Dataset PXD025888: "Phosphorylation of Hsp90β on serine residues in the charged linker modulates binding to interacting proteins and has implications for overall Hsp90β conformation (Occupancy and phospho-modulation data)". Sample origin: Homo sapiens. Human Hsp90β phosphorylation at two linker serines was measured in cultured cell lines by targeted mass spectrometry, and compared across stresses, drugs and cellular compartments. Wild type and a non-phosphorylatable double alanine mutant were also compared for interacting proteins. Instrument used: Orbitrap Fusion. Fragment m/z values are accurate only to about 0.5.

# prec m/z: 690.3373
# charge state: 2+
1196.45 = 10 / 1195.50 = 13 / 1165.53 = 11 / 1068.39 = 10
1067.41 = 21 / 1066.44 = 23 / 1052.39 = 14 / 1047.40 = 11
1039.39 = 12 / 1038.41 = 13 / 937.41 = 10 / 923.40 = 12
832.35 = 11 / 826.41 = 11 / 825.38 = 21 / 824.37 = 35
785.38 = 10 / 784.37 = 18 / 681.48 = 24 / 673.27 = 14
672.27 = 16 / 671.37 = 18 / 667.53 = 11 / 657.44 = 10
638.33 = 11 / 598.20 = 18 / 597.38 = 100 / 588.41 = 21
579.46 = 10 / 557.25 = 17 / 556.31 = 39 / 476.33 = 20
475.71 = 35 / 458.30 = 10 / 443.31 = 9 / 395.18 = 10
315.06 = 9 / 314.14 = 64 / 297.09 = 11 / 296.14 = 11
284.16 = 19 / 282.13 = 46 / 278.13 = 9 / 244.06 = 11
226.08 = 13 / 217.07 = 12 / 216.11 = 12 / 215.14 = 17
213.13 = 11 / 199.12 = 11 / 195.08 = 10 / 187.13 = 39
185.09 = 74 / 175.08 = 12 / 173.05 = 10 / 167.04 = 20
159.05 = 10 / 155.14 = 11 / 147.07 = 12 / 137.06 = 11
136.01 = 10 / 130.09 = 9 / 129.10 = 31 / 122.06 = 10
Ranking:
  ADQDR[Label:13C(6)15N(4)]LDLEER[Label:13C(6)15N(4)]: 0.99
Intensity explained: 51%
Source protein: Structural maintenance of chromosomes protein 1A (SMC1A, Q14683)
Protein's organism: Homo sapiens
Precursor neutral mass: 1378.660 Da
Fragment matches: 185.09 -> y1+, 314.14 -> y2+, 443.31 -> y3+, 556.31 -> y4+, 671.37 -> y5+, 784.37 -> y6+, 475.71 -> y7++, 597.38 -> y9++, 187.13 -> b2+, 824.37 -> b7+, 937.41 -> b8+, 1066.44 -> b9+, 1195.50 -> b10+, 167.04 -> y1-H2O+, 296.14 -> y2-H2O+, 159.05 -> a2+, 681.48 -> p-H2O++, 557.25 -> y4+ iso1, 785.38 -> y6+ iso1, 825.38 -> b7+ iso1, 1196.45 -> b10+ iso1